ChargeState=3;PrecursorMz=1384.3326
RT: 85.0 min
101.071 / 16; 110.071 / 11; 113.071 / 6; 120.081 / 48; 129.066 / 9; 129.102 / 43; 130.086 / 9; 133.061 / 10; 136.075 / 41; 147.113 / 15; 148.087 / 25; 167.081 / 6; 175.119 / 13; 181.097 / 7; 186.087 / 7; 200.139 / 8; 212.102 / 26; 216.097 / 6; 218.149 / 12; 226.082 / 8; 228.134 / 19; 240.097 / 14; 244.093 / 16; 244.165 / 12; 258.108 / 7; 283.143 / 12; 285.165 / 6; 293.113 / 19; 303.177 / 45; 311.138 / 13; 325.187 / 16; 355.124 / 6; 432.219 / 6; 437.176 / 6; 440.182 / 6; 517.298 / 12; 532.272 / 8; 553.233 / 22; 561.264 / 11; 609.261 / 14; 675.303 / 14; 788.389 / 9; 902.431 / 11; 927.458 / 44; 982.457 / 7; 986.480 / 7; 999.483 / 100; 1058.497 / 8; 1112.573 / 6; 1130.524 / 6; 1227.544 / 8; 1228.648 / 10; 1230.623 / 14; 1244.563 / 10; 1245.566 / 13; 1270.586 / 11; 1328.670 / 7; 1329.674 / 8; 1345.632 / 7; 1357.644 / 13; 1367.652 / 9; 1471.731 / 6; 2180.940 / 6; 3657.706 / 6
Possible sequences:
* LNESQAPKADNNFNKEQQNAFYEILNMPNLNEEQR (90%)
Modified residues: none | Monoisotopic mass: 4149.9450 Da | Intensity explained: 45% | Backbone bonds with an ion: 12 of 34 | From protein: Immunoglobulin G-binding protein A (spa, P38507) | Protein positions: 146-180 | Taxon: Staphylococcus aureus | Precursor neutral mass: 4149.976 Da
Fragment annotation: y8+ 999.483, F immonium 120.081, y2+ 303.177, Y immonium 136.075, b2+ 228.134, Q immonium 101.071, internal-PNL 325.187, y5+ 675.303, y1+ 175.119, y11+ 1357.644, y10+ iso1 1245.566, y7+ 902.431, y4+ 561.264, y10+ 1244.563, y6+ 788.389, a2+ 200.139, y10-NH3+ 1227.544, y8-NH3+ 982.457, y2-H2O+ 285.165, y9+ 1130.524, y3+ 432.219, internal-FYE 440.182

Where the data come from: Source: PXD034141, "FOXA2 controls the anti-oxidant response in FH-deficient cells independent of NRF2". Source organism: Mus musculus. Experimental condition: strain: Fh1fl/fl cell line; material: cells; genotype: wild type (Fh1 floxed); treatment: normal IgG pull-down; time: 48 hours culture; extract: RIME immunoprecipitation, on-bead tryptic digest. Protease: trypsin. Instrument: Q Exactive HF; fragmentation: HCD.